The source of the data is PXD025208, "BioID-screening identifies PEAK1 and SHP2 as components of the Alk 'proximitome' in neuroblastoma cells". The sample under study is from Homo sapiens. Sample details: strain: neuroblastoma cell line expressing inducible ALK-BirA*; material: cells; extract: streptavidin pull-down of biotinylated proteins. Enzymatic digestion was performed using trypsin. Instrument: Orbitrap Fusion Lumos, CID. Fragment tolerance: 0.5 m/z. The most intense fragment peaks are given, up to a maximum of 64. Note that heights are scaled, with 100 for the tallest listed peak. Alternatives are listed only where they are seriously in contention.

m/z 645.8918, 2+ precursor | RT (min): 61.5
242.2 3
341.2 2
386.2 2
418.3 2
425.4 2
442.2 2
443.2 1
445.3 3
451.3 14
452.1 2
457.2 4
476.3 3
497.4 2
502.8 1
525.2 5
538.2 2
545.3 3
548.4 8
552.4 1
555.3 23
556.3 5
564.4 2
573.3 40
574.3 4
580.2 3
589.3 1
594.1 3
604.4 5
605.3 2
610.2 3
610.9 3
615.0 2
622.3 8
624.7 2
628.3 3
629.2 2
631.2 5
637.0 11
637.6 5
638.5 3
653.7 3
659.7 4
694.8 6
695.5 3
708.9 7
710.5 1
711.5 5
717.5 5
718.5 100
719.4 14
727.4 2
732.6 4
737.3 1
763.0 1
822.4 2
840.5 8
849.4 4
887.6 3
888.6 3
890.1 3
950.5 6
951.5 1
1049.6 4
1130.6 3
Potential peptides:
* LQVTMPGIK(+304.21) (99%)
Formula: C52[13C]7H104N12[15N]2O15S; Calculated monoisotopic mass: 1289.7702 Da; From protein: Neuroblast differentiation-associated protein AHNAK (AHNAK, Q09666)
Peak labels:
451.3 → y1
564.4 → y2
718.5 → y4
849.4 → y5
950.5 → y6
1049.6 → y7
242.2 → b2
341.2 → b3
442.2 → b4
573.3 → b5
727.4 → b7
840.5 → b8
604.4 → y3-17
555.3 → b5-18
822.4 → b8-18
545.3 → a5
637.0 → precursor-18(2+)
574.3 → b5+i
605.3 → y3-17+i
719.4 → y4+i
951.5 → y6+i